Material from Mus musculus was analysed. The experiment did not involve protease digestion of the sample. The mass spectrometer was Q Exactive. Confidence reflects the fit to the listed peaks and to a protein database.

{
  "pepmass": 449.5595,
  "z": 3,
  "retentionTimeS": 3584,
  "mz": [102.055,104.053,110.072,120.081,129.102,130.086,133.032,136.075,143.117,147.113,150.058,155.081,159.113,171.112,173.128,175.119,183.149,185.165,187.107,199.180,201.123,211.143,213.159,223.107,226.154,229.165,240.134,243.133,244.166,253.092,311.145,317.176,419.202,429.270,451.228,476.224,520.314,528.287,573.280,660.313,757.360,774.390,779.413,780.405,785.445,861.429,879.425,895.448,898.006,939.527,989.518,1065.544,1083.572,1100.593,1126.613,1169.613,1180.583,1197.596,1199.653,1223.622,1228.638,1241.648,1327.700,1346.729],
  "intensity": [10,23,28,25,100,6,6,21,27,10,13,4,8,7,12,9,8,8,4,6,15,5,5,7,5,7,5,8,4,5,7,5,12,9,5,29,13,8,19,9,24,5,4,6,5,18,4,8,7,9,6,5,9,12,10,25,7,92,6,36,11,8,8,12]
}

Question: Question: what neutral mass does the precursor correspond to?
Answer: A neutral mass of 1345.657 Da follows from (m/z − 1.00728) × 3.

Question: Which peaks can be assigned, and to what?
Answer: 150.058 = y1 | 774.390 = y7 | 419.202 = b3 | 476.224 = b4 | 573.280 = b5 | 939.527 = b8 | 1083.572 = b10 | 1197.596 = b11 | 660.313 = y6-NH3 | 757.360 = y7-NH3 | 1065.544 = b10-H2O | 1180.583 = b11-NH3 | 1169.613 = a11 | 104.053 = immonium M | 120.081 = immonium F

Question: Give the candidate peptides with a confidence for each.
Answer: {"FRDGPPLRGSNM": 0.99}